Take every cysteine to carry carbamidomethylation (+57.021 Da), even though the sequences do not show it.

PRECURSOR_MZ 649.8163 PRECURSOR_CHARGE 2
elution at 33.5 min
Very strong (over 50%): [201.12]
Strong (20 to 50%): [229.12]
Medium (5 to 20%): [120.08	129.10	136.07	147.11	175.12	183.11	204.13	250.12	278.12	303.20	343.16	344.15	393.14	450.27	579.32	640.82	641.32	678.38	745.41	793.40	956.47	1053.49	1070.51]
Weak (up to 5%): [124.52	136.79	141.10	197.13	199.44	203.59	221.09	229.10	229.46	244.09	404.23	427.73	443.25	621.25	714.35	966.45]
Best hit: DINYDVEFVGK (99%)
Modifications: none; Monoisotopic mass: 1297.6190 Da; Mass error: -0.8 ppm; Cleavages seen: 9 of 10; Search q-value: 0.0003; Observed mass: 1297.618 Da; Order taken from the database: D1-I2
Interpreted peaks: a2 201.12 | b2 229.12 | y7 793.40 | y2 204.13 | y9 1070.51 | imm(Y) 136.07 | y1 147.11 | y4 450.27 | y9-NH3 1053.49 | y6 678.38 | y8 956.47 | y3 303.20 | y1-H2O 129.10 | y5 579.32 | b3 343.16 | imm(F) 120.08 | int. NYD 393.14 | int. DVE 344.15 | b5 621.25

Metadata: Proteolytic enzyme: trypsin. The instrument in this experiment was Q Exactive HF; ions were fragmented by HCD.